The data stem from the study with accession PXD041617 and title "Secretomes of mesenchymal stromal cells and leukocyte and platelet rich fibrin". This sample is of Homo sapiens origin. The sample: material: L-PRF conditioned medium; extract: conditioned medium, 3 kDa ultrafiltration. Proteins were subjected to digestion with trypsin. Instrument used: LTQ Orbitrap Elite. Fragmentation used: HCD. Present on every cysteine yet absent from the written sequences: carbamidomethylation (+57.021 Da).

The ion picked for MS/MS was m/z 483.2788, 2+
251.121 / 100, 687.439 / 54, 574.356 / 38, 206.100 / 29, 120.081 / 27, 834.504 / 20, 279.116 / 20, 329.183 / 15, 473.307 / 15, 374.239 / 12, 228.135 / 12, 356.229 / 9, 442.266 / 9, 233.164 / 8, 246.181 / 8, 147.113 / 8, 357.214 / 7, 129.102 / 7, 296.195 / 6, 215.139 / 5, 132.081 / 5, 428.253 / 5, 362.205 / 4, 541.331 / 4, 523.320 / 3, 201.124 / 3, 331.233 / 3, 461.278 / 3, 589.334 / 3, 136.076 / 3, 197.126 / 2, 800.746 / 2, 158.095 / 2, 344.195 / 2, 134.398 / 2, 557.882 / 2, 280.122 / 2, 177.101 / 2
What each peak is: y1 +K at 147.11, y2 +V at 246.18, y3 +Q at 374.24, y4 +V at 473.31, y5 +T at 574.36, y6 +L at 687.44, y7 +F at 834.50, b2 +MF at 279.12, y1-18 at 129.10, y3-18 at 356.23, y3-17 at 357.21, a2 at 251.12, internal LT-18 at 197.13, internal TV at 201.12, internal LT at 215.14, internal VQ at 228.14, internal TVQ at 329.18, internal FLT-18 at 344.20, internal FLT at 362.21, internal TVQV at 428.25, internal LTVQ at 442.27, internal FLTV at 461.28, immonium F at 120.08
Sequences that fit:
1) MFLTVQVK (confidence 0.99)
Modifications: none; Elemental formula: C45H76N10O11S; Error: +1.5 ppm; Backbone bonds with an ion: 7 of 7; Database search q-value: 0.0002; Protein: Alpha-2-macroglobulin (A2M, P01023); Residues: 101-108; Measured neutral mass: 964.543 Da; Specificity: one end was not made by the enzyme; Stretches of unproven order: none